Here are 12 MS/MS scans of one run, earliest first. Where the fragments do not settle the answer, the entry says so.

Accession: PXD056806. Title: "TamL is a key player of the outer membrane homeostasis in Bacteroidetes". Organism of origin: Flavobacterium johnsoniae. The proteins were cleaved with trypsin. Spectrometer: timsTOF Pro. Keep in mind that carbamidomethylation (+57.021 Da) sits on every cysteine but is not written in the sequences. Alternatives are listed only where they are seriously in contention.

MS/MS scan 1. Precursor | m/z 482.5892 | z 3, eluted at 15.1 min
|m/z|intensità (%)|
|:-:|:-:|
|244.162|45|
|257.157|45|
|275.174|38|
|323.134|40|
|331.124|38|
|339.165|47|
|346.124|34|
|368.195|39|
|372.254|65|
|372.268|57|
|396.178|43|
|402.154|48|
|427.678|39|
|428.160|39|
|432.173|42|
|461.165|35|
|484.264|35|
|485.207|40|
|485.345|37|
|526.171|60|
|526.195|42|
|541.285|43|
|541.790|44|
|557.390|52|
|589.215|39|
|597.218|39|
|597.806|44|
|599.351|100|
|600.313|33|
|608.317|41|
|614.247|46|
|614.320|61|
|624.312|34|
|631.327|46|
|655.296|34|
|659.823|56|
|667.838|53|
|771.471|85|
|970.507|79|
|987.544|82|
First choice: ISEESENTALKPK (confidence 90%)
Protein: Zinc metalloprotease (SAMN05444388_101779, A0A1M5HB67)
Ion assignments:
| m/z | ion |
|---|---|
| 244.162 | y2 |
| 331.124 | SEN internal |
| 346.124 | SEE internal |
| 372.254 | y3 |
| 432.173 | SENT internal |
| 485.345 | y4 |
| 614.320 | y11-H2O²⁺ |
| 771.471 | y7 |
| 970.507 | y9-NH3 |
| 987.544 | y9 |

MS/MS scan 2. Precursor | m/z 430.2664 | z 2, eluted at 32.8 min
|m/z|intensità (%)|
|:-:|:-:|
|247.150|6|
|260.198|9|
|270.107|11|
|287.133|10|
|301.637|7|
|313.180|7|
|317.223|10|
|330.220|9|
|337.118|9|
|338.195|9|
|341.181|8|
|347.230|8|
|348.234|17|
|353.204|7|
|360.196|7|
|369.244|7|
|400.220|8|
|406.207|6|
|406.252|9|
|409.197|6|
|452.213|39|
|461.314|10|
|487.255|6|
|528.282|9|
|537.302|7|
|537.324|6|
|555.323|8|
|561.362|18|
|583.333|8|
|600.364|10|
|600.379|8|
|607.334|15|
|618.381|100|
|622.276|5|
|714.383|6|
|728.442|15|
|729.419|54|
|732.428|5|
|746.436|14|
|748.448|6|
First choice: IQGTLSLK (confidence 99%)
Protein: Lipid/polyisoprenoid-binding YceI-like domain-containing protein (SAMN05444388_101125, A0A1M5FVG6)
Ion assignments:
| m/z | ion |
|---|---|
| 260.198 | y2 |
| 287.133 | QGT internal |
| 347.230 | y3 |
| 400.220 | b4 |
| 561.362 | y5 |
| 618.381 | y6 |
| 729.419 | y7-NH3 |
| 746.436 | y7 |

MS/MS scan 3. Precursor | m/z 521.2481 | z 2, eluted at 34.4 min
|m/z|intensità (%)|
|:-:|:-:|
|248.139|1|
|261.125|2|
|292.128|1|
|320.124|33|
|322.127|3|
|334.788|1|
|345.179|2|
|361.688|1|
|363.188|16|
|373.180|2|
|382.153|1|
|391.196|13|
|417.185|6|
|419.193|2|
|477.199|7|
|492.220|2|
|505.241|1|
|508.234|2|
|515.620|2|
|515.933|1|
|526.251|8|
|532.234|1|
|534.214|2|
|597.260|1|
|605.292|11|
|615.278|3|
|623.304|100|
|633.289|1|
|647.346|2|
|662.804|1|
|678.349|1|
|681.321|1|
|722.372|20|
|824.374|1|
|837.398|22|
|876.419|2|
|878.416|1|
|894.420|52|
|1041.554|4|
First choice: FGDVPYTDK (confidence 99%)
Ion assignments:
| m/z | ion |
|---|---|
| 261.125 | PY internal |
| 292.128 | a3 |
| 320.124 | b3 |
| 345.179 | y3-H2O |
| 361.688 | y6²⁺ |
| 363.188 | y3 |
| 391.196 | a4 |
| 419.193 | b4 |
| 477.199 | PYTD internal |
| 526.251 | y4 |
| 605.292 | y5-H2O |
| 623.304 | y5 |
| 722.372 | y6 |
| 837.398 | y7 |
| 894.420 | y8 |

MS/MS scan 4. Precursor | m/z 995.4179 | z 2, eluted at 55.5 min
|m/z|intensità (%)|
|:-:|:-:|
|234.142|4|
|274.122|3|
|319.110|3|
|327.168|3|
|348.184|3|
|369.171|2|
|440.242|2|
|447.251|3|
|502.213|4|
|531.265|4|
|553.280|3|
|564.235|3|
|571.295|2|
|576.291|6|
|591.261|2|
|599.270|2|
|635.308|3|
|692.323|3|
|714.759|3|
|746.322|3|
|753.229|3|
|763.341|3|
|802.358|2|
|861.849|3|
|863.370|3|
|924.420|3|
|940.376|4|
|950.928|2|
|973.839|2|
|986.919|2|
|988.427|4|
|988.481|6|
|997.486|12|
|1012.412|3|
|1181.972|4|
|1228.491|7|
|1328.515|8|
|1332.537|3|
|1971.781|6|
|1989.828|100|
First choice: LMASCVTGCMDGMEVNSK (confidence 90%)
Ion assignments:
| m/z | ion |
|---|---|
| 234.142 | y2 |
| 348.184 | y3 |
| 447.251 | y4 |
| 576.291 | y5 |
| 763.341 | b7 |
| 1328.515 | y12 |

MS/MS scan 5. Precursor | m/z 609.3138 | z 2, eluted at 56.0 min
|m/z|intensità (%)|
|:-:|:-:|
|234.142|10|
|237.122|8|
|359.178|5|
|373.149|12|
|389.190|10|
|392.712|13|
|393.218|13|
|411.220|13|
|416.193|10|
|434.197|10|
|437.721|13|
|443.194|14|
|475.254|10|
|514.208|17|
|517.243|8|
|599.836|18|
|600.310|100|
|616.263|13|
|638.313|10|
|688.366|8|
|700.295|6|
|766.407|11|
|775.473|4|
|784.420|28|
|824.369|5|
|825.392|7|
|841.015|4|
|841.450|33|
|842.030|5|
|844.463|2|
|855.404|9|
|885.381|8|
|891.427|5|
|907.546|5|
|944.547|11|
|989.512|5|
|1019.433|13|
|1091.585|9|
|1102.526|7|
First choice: QTFGPYLTYK (confidence 90%)
Protein: Alginate export (SAMN05444388_102158, A0A1M5ILD4)
Ion assignments:
| m/z | ion |
|---|---|
| 392.712 | y6²⁺ |
| 393.218 | y3-H2O |
| 411.220 | y3 |
| 416.193 | b4-H2O |
| 434.197 | b4 |
| 475.254 | PYLT internal |
| 600.310 | parent-H2O²⁺ |
| 638.313 | PYLTY internal |
| 766.407 | y6-H2O |
| 784.420 | y6 |
| 841.450 | y7 |
| 891.427 | b8-NH3 |

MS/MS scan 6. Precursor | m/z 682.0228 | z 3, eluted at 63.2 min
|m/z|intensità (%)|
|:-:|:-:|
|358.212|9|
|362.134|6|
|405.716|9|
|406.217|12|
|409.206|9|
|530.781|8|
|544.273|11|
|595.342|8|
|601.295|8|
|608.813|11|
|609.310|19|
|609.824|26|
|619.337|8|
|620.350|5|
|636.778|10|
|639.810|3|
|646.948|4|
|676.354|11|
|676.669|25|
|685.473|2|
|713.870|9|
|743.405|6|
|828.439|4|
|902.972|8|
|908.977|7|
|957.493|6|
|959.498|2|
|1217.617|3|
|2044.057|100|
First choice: KDYLVHAPYQSFAYLTK (confidence 90%)
Protein: Polyphosphate kinase (ppk, A0A1M5IBI1)
Ion assignments:
| m/z | ion |
|---|---|
| 405.716 | b7-NH3²⁺ |
| 406.217 | y7-H2O²⁺ |
| 544.273 | b9²⁺ |
| 595.342 | y5 |
| 609.310 | y10²⁺ |
| 619.337 | b5 |
| 676.354 | parent-NH3³⁺ |
| 957.493 | y8 |
| 1217.617 | y10 |

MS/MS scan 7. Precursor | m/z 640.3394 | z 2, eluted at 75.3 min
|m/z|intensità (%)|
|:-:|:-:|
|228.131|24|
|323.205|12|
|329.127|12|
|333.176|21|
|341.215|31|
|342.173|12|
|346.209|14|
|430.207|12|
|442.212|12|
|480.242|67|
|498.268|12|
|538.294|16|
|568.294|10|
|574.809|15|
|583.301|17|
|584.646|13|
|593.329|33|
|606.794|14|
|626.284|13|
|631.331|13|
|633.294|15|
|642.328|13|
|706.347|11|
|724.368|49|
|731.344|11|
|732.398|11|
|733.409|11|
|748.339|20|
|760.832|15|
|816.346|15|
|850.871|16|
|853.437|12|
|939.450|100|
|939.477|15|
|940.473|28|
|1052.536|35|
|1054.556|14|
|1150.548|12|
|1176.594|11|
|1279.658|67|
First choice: NLISQMIFEGK (confidence 99%)
Ion assignments:
| m/z | ion |
|---|---|
| 228.131 | b2 |
| 323.205 | b3-H2O |
| 333.176 | y3 |
| 341.215 | b3 |
| 480.242 | y4 |
| 538.294 | b5-H2O |
| 574.809 | y10-NH3²⁺ |
| 593.329 | y5 |
| 631.331 | parent-H2O²⁺ |
| 706.347 | y6-H2O |
| 724.368 | y6 |
| 939.450 | y8 |
| 1052.536 | y9 |
| 1279.658 | parent |

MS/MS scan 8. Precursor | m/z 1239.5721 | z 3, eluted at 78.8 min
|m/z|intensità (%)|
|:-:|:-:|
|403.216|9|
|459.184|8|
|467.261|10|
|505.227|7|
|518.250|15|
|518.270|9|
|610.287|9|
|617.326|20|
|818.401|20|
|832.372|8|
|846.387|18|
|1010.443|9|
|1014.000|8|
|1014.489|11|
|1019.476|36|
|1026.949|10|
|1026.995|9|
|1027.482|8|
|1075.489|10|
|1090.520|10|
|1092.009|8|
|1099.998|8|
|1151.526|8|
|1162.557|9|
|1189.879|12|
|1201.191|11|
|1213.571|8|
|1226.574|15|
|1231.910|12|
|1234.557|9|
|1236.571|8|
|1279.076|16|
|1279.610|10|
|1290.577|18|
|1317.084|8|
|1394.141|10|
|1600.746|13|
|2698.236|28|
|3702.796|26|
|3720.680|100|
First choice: KINQPGYDDPTEDFAFNVFELDAASNNSVDDIR (confidence 60%) / something unlisted (confidence 40%)
Ion assignments:
| m/z | ion |
|---|---|
| 467.261 | b4-NH3 |
| 505.227 | FELD internal |
| 518.250 | y4 |
| 617.326 | y5 |
| 818.401 | y7 |
| 846.387 | b15²⁺ |
| 1019.476 | y9 |
| 1090.520 | y10 |
| 1099.998 | b19²⁺ |
| 2698.236 | b24 |

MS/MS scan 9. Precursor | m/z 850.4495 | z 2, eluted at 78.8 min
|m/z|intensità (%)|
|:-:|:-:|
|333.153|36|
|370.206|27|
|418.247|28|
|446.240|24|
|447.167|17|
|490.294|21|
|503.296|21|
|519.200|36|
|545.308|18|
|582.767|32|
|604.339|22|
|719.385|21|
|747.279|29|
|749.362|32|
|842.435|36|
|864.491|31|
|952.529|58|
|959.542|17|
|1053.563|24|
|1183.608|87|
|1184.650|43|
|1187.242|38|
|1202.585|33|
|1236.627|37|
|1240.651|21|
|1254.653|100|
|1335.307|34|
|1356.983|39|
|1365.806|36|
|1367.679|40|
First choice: AINFAMTSFLTTGGIR (confidence 90%)
Ion assignments:
| m/z | ion |
|---|---|
| 333.153 | NFA internal |
| 418.247 | a4 |
| 446.240 | b4 |
| 503.296 | y5 |
| 604.339 | y6 |
| 749.362 | b7 |
| 864.491 | y8 |
| 1183.608 | y11 |
| 1236.627 | y12-H2O |
| 1254.653 | y12 |

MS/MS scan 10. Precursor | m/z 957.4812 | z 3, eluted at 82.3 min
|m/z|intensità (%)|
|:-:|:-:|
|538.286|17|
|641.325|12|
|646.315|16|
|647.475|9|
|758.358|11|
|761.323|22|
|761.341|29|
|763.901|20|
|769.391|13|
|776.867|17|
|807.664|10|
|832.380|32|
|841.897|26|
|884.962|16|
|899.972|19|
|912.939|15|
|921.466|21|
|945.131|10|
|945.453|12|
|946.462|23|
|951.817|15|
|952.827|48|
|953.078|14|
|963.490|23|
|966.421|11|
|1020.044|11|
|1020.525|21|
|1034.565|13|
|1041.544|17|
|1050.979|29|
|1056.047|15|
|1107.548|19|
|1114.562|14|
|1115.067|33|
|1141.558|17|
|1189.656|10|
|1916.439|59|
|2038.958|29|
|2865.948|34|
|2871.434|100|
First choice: SLGNGDLEDVKALIEELEIADPETGSR (confidence 60%) / something unlisted (confidence 40%)
Ion assignments:
| m/z | ion |
|---|---|
| 646.315 | y6 |
| 761.341 | y7 |
| 769.391 | b15-NH3²⁺ |
| 832.380 | y8 |
| 945.453 | y9 |
| 951.817 | parent-NH3³⁺ |
| 963.490 | b18²⁺ |
| 1107.548 | y20²⁺ |

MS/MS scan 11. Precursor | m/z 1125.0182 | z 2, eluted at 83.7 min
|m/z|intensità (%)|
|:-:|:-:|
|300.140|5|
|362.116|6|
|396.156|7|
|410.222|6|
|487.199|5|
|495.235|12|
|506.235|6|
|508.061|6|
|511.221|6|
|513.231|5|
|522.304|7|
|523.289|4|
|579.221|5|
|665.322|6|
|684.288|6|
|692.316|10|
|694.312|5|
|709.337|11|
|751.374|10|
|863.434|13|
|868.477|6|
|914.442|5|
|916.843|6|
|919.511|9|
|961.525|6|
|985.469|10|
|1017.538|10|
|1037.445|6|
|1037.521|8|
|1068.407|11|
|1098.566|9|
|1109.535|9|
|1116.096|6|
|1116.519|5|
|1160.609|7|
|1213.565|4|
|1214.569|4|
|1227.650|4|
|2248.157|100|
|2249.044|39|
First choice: NDMFALCALDLAYNDLYAR (confidence 90%)
Protein: L-Ala-D/L-amino acid epimerase (Fjoh_2168, A5FHW9)
Ion assignments:
| m/z | ion |
|---|---|
| 522.304 | y4 |
| 579.221 | b5 |
| 692.316 | b6 |
| 751.374 | y6 |
| 914.442 | y7 |
| 985.469 | y8 |
| 1098.566 | y9 |
| 1116.519 | parent-NH3²⁺ |
| 1213.565 | y10 |
| 1214.569 | y10 13C |
| 2249.044 | parent |

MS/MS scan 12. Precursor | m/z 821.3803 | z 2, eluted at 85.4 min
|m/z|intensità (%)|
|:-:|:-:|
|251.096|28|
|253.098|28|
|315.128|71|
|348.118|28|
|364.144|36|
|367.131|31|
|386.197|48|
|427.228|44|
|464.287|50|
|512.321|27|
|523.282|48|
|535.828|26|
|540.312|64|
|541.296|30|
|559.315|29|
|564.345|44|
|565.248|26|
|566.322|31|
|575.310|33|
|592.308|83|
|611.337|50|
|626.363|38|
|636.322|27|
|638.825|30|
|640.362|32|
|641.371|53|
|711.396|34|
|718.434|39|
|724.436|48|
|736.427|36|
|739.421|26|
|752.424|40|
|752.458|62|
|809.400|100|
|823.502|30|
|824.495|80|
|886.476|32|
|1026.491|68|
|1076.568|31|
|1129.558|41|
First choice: DYSFENFFQAVFK (confidence 90%)
Protein: Acyl-CoA reductase (LuxC) (SAMN05444388_105207, A0A1M5P254)
Ion assignments:
| m/z | ion |
|---|---|
| 348.118 | b3-H2O |
| 464.287 | y4 |
| 575.310 | y5-NH3 |
| 638.825 | y10²⁺ |
| 739.421 | y6 |
| 886.476 | y7 |
| 1129.558 | y9 |
Apparently also in the isolation window: NAQLLVLAINQALASEAFSTAGTR, charge 3, m/z 820.45; its peaks: b4 427.228, b5 540.312, y6 592.308, b8 823.502, y10 1026.491